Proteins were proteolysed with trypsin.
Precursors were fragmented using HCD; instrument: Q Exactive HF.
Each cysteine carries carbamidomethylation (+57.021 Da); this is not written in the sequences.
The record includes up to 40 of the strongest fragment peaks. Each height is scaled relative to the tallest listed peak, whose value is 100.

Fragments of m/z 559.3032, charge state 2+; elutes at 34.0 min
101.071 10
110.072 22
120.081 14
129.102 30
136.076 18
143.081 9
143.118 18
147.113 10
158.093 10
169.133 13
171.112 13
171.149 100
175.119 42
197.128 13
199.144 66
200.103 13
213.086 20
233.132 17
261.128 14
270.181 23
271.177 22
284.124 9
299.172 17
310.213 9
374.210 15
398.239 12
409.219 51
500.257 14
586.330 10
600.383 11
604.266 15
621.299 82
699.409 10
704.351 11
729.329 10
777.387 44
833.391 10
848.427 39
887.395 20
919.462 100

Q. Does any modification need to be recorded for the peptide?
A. No modification to report.

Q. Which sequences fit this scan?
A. VVAAGVPDAYR
Assignment confidence: 0.99

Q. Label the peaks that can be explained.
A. {"136.076": "imm Y", "143.081": "internal AA", "143.118": "internal VA-CO", "158.093": "y1-NH3", "169.133": "internal VP-CO", "171.112": "internal VA", "171.149": "a2", "175.119": "y1", "197.128": "internal VP", "199.144": "b2", "200.103": "internal AAG", "213.086": "internal PD", "270.181": "b3", "284.124": "internal PDA", "299.172": "internal VAAG", "398.239": "b5", "409.219": "y3", "604.266": "y5-NH3", "621.299": "y5", "777.387": "y7", "848.427": "y8", "919.462": "y9"}

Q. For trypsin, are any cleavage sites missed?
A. Missed cleavages: none.

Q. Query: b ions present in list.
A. b2, b3 and b5.